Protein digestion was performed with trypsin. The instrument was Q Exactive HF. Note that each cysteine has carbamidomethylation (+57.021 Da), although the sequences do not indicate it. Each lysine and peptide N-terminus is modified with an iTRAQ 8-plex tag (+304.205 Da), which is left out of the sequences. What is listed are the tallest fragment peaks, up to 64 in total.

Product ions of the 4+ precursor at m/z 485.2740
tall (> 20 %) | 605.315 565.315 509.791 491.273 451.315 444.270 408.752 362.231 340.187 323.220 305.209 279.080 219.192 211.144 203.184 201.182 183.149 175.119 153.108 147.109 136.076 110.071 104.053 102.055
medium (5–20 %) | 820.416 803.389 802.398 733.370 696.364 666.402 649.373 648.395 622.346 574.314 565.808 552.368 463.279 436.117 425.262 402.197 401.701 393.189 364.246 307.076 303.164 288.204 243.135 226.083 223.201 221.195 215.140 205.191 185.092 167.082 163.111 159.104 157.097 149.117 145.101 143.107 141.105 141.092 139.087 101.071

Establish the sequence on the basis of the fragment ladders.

Precursor at m/z 485.2740 and 4+, hence neutral mass 1937.067 Da.

y series, C-terminal residue first, counted from water plus a proton (19.018):
y1 451.315: +432.297 = K(+304.21)
y2 552.368: +101.053 = T
y3 666.402: +114.034 = N
Delta mass, final y ion to intact peptide (MH+): 1271.67 = a gap (residues unknown)

From the N-terminus, the b series, with one proton (1.007) as its origin:
b1 362.231: +361.224 = G with the terminal +304.21
b2 491.273: +129.042 = E
b3 605.315: +114.042 = N
b4 733.370: +128.055 = Q
b5 820.416: +87.046 = S

The complement of y 666.402 lies 452.26 from b 820.416: a gap (residues unknown)

The steps fix GENQS<452.26>NTK, where a mass stands for residues that they leave open.

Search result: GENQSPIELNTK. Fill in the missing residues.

Gap 452.26 -> PIEL (452.263)
Whole peptide: calculated 1937.068 Da, measured 1937.067.

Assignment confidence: very high, 99%
Fragment matches:
451.32 y1
552.37 y2
666.40 y3
362.23 b1
491.27 b2
605.32 b3
733.37 b4
820.42 b5
648.40 y3-H2O
649.37 y3-NH3
802.40 b5-H2O
803.39 b5-NH3
463.28 a2
101.07 Q immonium
102.06 E immonium
305.21 whole tag